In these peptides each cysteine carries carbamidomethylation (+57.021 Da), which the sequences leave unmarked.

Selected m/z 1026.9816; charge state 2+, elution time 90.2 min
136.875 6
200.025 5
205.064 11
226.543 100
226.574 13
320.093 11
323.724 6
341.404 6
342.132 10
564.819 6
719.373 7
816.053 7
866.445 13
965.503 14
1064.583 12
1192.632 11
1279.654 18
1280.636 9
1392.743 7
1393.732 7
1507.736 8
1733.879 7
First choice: M[Oxidation]GDPEDLSGAVVFLASDASR, probability 0.90
Formula: C86H137N23O33S; Matched intensity: 41%; Backbone bonds with an ion: 9 of 19; From protein: NAD-binding protein (FOMPIDRAFT_159509, S8FL60); Measured neutral mass: 2051.949 Da; Stretches of unproven order: M1-G2, P4-D6, G9-A10, L14-R20
Annotated peaks: 205.064 = b_2+, 320.093 = b_3+, 342.132 = internal DPE, 719.373 = y_7+, 866.445 = y_8+, 965.503 = y_9+, 1064.583 = y_10+, 1192.632 = y_12+, 1279.654 = y_13+, 1392.743 = y_14+, 1733.879 = y_17+

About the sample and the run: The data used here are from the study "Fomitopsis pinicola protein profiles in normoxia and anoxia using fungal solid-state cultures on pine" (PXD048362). Sample from Fomitopsis pinicola. Digest: trypsin. For these measurements the instrument was Orbitrap Exploris 480.